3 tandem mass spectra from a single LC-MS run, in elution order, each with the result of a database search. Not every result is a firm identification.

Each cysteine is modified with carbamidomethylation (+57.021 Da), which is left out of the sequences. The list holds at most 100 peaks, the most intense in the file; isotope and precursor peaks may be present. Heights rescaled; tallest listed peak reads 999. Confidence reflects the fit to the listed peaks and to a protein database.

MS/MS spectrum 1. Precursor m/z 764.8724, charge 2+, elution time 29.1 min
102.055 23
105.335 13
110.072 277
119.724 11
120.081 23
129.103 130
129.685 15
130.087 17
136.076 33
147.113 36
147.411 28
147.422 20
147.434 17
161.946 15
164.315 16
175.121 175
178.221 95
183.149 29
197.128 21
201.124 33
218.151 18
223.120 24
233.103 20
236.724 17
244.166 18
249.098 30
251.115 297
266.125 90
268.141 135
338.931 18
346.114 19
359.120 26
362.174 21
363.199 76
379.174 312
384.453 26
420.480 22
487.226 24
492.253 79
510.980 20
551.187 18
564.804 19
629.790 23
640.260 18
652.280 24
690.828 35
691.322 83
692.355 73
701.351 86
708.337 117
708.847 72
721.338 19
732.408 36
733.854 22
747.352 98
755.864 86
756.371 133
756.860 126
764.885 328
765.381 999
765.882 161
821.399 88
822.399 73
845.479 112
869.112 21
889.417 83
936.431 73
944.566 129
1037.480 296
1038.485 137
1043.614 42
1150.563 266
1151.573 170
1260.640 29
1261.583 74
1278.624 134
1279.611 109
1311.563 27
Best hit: (+42.01)-AHQITDESLESTR
Confidence: good
Theoretical neutral mass: 1527.7165 Da
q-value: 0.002
Assignments: 379.174 = b(3), 251.115 = b(2), 1037.480 = b(9), 110.072 = Imm-H, 1150.563 = y(10), 175.121 = y(1), 1151.573 = y(10) M+1, 1038.485 = b(9) M+1, 1278.624 = y(11), 756.371 = parent-NH3^2, 756.860 = parent-NH3^2 M+1, 708.337 = b(6), 1279.611 = y(11) M+1, 266.125 = int. HQ, 821.399 = y(7), 755.864 = parent-H2O^2, 691.322 = b(6)-NH3, 492.253 = b(4), 363.199 = y(3), 1261.583 = y(11)-NH3, 822.399 = y(7) M+1, 936.431 = y(8), 692.355 = y(6), 201.124 = int. SL, 1260.640 = y(11)-H2O, 223.120 = a(2), 102.055 = Imm-E, 233.103 = b(2)-H2O

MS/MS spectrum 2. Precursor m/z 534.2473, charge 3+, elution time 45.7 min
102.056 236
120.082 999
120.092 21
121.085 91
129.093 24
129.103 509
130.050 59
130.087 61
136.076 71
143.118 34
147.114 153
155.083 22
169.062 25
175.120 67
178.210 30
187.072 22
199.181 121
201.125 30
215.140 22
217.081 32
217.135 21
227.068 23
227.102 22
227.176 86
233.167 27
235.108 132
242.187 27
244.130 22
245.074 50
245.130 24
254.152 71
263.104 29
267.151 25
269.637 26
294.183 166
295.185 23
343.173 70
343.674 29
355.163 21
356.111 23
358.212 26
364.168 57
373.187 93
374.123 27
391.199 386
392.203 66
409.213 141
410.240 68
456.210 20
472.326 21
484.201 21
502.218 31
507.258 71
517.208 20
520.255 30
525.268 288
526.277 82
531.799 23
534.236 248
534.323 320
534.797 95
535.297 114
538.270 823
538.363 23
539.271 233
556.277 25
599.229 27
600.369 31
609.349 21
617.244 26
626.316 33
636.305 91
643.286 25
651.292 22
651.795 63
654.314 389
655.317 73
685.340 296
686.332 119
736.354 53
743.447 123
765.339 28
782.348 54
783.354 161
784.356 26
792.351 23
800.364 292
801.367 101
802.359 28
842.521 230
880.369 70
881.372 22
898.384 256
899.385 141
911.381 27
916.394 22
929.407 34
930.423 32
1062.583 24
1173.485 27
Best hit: EGLKDEEDFFD(-18.01)FK
Confidence: good
Theoretical neutral mass: 1599.7093 Da
Assignments: 120.082 = Imm-F, 538.270 = y(4), 129.103 = y(1)-H2O, 654.314 = b(6)-H2O, 391.199 = y(3), 685.340 = y(5), 800.364 = y(6), 525.268 = b(5)-H2O, 898.384 = b(8)-H2O, 102.056 = a(1), 539.271 = y(4) M+1, 294.183 = y(2), 783.354 = b(7)-H2O, 147.114 = y(1), 899.385 = b(8)-H2O M+1, 235.108 = int. DF-CO, 686.332 = y(5) M+1, 801.367 = y(6) M+1, 373.187 = y(3)-H2O, 121.085 = Imm-F M+1, 526.277 = b(5)-H2O M+1, 655.317 = b(6)-H2O M+1, 343.173 = y(5)^2, 410.240 = b(4)-H2O, 392.203 = y(3) M+1, 130.087 = y(1)-NH3, 782.348 = y(6)-H2O, 736.354 = y(12)^2, 245.074 = int. DE, 929.407 = y(7), 930.423 = y(7) M+1, 217.081 = int. DE-CO, 502.218 = int. KDEE, 520.255 = y(4)-H2O, 263.104 = int. DF, 343.674 = y(5)^2 M+1, 802.359 = y(6) M+2, 242.187 = int. LK, 374.123 = int. DEE, 1173.485 = y(9), 784.356 = b(7)-H2O M+1, 269.637 = y(4)^2, 169.062 = b(2)-H2O, 295.185 = y(2) M+1, 227.068 = int. DE-H2O, 356.111 = int. DEE-H2O, 244.130 = int. KD, 187.072 = b(2), 651.292 = y(10)^2, 916.394 = b(8)

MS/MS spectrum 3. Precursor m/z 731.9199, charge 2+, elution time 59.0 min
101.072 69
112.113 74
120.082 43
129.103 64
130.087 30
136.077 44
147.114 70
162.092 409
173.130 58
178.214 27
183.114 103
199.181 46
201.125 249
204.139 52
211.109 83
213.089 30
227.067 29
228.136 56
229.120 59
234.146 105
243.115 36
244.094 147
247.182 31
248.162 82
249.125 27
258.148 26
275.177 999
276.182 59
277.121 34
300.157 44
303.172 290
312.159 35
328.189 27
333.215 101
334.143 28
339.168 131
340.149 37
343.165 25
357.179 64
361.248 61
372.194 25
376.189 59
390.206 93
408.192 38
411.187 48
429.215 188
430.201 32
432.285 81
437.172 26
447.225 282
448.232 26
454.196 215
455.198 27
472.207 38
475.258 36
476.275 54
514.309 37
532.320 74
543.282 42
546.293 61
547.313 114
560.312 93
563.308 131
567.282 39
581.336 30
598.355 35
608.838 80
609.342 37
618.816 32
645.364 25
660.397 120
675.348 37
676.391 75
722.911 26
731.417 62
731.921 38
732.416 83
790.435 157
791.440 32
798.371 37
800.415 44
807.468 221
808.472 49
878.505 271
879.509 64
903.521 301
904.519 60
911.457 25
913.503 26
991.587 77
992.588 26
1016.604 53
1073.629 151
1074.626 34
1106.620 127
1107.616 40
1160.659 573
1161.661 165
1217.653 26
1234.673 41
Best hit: (+26.02)-IYSGILNLSDITK
Confidence: fair
Assignments: 275.177 = a(2), 1160.659 = y(11), 903.521 = y(8), 303.172 = b(2), 447.225 = b(4), 201.125 = int. LS, 429.215 = b(4)-H2O, 1161.661 = y(11) M+1, 790.435 = y(7), 1073.629 = y(10), 563.308 = y(5), 183.114 = int. LS-H2O, 560.312 = b(5), 390.206 = b(3), 248.162 = y(2), 676.391 = y(6), 112.113 = a(1), 532.320 = a(5), 147.114 = y(1), 129.103 = y(1)-H2O, 361.248 = y(3), 904.519 = y(8) M+1, 229.120 = int. DI, 276.182 = a(2) M+1, 173.130 = int. LS-CO, 228.136 = int. LN, 476.275 = y(4), 1016.604 = y(9), 136.077 = Imm-Y, 731.921 = parent^2, 1074.626 = y(10) M+1, 430.201 = int. NLSD, 791.440 = y(7) M+1, 130.087 = y(1)-NH3, 448.232 = b(4) M+1, 258.148 = int. SGI, 722.911 = parent-H2O^2, 372.194 = b(3)-H2O

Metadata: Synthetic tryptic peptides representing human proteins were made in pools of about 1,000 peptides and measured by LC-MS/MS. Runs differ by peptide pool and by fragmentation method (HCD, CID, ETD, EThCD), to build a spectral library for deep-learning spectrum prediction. Recorded for this sample: run type: standard; material: synthetic tryptic peptide pool. Instrument: Orbitrap Fusion ETD, HCD. These are synthetic peptides, not a digest.